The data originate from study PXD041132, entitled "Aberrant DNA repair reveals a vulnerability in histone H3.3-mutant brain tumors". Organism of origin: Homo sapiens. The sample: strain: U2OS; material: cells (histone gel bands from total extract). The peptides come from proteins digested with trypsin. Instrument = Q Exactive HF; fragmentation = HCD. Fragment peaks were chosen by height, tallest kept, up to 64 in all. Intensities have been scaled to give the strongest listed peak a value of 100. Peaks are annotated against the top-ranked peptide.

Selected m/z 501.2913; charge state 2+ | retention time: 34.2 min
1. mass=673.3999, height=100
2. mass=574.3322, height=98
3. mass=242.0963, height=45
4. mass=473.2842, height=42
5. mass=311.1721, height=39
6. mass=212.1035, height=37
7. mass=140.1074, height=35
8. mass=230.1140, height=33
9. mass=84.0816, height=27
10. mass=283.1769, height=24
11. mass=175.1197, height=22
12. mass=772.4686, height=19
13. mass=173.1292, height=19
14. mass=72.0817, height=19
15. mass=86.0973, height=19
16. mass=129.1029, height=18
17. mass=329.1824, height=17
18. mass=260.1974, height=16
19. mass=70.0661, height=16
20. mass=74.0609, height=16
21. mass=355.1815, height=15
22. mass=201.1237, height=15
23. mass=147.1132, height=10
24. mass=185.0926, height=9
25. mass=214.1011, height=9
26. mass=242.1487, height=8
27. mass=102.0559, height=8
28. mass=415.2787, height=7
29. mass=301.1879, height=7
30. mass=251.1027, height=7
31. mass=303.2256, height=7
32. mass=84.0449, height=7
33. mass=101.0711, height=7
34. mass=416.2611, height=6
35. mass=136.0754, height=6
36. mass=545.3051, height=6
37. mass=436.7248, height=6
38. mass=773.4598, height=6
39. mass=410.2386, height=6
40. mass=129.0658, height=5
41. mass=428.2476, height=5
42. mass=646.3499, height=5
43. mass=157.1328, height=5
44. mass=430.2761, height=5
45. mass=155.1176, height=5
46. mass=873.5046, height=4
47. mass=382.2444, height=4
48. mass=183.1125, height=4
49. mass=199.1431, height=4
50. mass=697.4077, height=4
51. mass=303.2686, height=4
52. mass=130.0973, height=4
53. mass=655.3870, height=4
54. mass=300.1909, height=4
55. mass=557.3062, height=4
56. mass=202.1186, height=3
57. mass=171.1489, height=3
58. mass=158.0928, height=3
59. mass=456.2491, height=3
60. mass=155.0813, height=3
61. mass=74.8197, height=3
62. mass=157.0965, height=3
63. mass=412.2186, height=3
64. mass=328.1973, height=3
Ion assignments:
| m/z | ion |
|---|---|
| 673.3999 | y6+ |
| 574.3322 | y5+ |
| 473.2842 | y4+ |
| 311.1721 | b4-H2O+ |
| 212.1035 | b3-H2O+ |
| 230.1140 | b3+ |
| 175.1197 | y1+ |
| 772.4686 | y7+ |
| 173.1292 | internal TV-CO |
| 72.0817 | immonium V |
| 329.1824 | b4+ |
| 74.0609 | immonium T |
| 201.1237 | internal TV |
| 242.1487 | internal GK(prop) |
| 301.1879 | a4+ |
| 101.0711 | a2+ |
| 416.2611 | y3+ |
| 410.2386 | b5-H2O+ |
| 129.0658 | b2+ |
| 428.2476 | b5+ |
| 183.1125 | internal TV-H2O |
| 199.1431 | internal VV |
| 655.3870 | y6-H2O+ |
| 300.1909 | internal TVV |
| 557.3062 | y5-NH3+ |
| 202.1186 | a3+ |
| 171.1489 | internal VV-CO |
| 158.0928 | y1-NH3+ |
| 328.1973 | y6-H2O++ |
Top hit: GATVVTGGK(prop)R, 0.90
Modifications: propionylation on K9
Calculated monoisotopic mass: 1000.5665 Da
Share of listed intensity explained: 61%
Observed mass: 1000.568 Da
Order taken from the database: G1-A2, G8-K9